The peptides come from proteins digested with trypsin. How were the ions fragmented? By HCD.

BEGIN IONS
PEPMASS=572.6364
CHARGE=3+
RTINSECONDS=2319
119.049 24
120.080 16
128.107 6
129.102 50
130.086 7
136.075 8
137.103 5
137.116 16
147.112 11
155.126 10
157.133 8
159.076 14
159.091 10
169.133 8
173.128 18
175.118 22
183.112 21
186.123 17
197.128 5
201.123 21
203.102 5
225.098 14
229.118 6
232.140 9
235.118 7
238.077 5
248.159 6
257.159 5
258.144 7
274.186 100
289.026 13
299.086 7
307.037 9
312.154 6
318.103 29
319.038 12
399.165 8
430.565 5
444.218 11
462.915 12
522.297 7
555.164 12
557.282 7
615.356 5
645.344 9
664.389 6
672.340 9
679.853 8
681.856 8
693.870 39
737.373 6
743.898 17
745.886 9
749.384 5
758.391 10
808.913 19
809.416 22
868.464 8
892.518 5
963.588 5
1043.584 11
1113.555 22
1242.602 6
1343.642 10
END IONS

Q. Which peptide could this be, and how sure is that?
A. VTEPHQRPVPWDVR [0.99]

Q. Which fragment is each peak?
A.
mz,ion
159.091,immonium W
173.128,a(2)
175.118,y(1)
183.112,b(2)-H2O
201.123,b(2)
257.159,y(2)-NH3
274.186,y(2)
312.154,b(3)-H2O
399.165,int(PWD)
462.915,y(11)³⁺
557.282,y(4)-H2O
645.344,y(10)²⁺
672.340,y(5)
693.870,y(11)²⁺
749.384,y(12)-H2O²⁺
758.391,y(12)²⁺
808.913,y(13)²⁺
809.416,y(13)²⁺ isotope
868.464,y(7)